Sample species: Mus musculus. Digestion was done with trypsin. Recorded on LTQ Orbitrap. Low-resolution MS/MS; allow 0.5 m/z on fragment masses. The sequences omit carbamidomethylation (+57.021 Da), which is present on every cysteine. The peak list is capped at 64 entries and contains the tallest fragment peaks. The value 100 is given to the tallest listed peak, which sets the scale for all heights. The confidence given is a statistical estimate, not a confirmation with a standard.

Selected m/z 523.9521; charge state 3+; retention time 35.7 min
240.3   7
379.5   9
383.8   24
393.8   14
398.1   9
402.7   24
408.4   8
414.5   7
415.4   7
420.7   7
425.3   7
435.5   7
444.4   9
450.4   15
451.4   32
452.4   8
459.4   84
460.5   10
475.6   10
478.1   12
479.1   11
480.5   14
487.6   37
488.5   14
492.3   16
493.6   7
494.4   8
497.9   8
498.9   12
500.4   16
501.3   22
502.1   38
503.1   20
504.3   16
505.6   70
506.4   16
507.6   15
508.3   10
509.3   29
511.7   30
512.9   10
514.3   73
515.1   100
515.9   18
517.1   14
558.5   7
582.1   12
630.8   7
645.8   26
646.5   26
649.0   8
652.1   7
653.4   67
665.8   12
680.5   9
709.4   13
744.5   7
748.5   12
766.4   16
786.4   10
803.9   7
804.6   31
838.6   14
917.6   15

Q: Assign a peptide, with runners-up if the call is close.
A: R[+6.0201]PISADSAIMNPASK[+6.0201]
Assignment confidence: secure, 99%

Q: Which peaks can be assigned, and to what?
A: 459.4 is b9(2+); 653.4 is y6; 804.6 is b8; 646.5 is b6; 383.8 is y7(2+); 402.7 is b8(2+); 766.4 is y7; 917.6 is b9; 709.4 is b14(2+); 582.1 is b11(2+); 408.4 is y4; 240.3 is y2

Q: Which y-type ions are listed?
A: y2, y4, y6 and y7.

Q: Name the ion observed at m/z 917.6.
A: mz=917.6; ion=b9; description=the first 9 residues (RPISADSAI), charge 1+